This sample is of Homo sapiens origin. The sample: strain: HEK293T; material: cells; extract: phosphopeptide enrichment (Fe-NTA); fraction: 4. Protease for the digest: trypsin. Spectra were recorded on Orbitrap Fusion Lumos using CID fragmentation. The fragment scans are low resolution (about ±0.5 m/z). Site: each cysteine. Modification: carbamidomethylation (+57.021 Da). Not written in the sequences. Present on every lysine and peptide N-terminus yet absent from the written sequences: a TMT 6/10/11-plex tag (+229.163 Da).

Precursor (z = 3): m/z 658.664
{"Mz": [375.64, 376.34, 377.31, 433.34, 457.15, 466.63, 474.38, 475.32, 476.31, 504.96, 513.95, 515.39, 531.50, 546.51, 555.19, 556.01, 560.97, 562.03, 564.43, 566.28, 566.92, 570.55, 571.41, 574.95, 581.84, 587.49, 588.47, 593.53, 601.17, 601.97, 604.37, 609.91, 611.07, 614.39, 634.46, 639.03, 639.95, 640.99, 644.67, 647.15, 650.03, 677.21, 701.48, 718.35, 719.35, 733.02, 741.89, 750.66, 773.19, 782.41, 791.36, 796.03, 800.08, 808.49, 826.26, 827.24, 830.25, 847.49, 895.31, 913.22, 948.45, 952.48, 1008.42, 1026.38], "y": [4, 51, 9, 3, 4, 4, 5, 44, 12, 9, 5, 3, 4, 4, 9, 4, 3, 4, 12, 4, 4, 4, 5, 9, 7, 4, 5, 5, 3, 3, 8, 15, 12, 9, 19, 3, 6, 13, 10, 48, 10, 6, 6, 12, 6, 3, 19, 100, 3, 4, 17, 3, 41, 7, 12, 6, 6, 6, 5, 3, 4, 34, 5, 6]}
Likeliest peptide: SSS(+79.97)PSASLTENEVK (about even, 60%); or SS(+79.97)SPSASLTENEVK (less likely, 25%); or SSSPS(+79.97)ASLTENEVK (less likely, 10%); or S(+79.97)SSPSASLTENEVK (less likely, 5%)
Same sequence; the site is what is uncertain.
Protein: Isoform 5 of Histone-lysine N-methyltransferase NSD2 (NSD2, O96028-5)
Precursor neutral mass: 1972.970 Da
Peak annotations (first sequence): {"y1": 376.34, "y1 isotope": 377.31, "y2": 475.32, "y2 isotope": 476.31, "b8-18^2+": 504.96, "b9-98^2+": 515.39, "y7^2+": 531.50, "b9-18^2+": 555.19, "b9^2+": 564.43, "y8^2+": 574.95, "y3": 604.37, "y4": 718.35, "y4 isotope": 719.35, "b12^2+": 750.66, "b13^2+": 800.08, "b6": 826.26, "b6 isotope": 827.24, "y5": 847.49, "b7": 913.22, "y6": 948.45, "b8": 1026.38}